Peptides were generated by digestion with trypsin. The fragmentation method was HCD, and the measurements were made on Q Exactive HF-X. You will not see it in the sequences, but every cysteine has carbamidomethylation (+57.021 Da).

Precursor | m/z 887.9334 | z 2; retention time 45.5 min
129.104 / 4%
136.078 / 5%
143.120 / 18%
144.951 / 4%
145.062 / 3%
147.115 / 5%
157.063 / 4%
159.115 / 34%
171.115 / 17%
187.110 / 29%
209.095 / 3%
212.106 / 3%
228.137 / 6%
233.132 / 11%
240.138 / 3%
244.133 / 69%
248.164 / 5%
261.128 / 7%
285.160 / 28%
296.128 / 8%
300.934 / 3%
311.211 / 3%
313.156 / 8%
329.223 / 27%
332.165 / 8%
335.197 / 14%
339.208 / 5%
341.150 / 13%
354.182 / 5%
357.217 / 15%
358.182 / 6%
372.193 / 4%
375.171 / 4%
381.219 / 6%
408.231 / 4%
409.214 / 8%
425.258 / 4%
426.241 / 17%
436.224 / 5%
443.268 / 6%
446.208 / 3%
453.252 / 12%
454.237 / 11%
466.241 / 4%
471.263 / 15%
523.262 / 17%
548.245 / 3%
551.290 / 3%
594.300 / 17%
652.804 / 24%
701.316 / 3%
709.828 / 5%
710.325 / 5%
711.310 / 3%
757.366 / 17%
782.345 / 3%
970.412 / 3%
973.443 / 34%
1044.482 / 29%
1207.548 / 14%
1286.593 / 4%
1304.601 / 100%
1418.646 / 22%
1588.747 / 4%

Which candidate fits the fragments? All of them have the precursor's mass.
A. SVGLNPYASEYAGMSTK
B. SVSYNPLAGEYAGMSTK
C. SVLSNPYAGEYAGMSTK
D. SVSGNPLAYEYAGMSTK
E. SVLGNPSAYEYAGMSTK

A (SVGLNPYASEYAGMSTK).

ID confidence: 99%
Ion assignments: {"y1": 147.115, "y2": 248.164, "y3": 335.197, "y4": 466.241, "y5": 523.262, "y6": 594.300, "y7": 757.366, "y9": 973.443, "y10": 1044.482, "y11": 1207.548, "y12": 1304.601, "y12^2": 652.804, "y13": 1418.646, "y13^2": 709.828, "y15": 1588.747, "b2": 187.110, "b3": 244.133, "b4": 357.217, "b5": 471.263, "y1-18": 129.104, "y12-18": 1286.593, "y13-17^2": 701.316, "b4-18": 339.208, "b5-18": 453.252, "b5-17": 454.237, "b6-17": 551.290, "a2": 159.115, "a4": 329.223, "a5": 443.268, "GL-28 internal": 143.120, "GL internal": 171.115, "NP internal": 212.106, "LN internal": 228.137, "PY-28 internal": 233.132, "PY internal": 261.128, "GLN internal": 285.160, "PYA internal": 332.165, "NPY internal": 375.171, "NPYA internal": 446.208, "PYASE internal": 548.245, "PYASEY internal": 711.310, "imm(Y)": 136.078, "y13^2 13C": 710.325}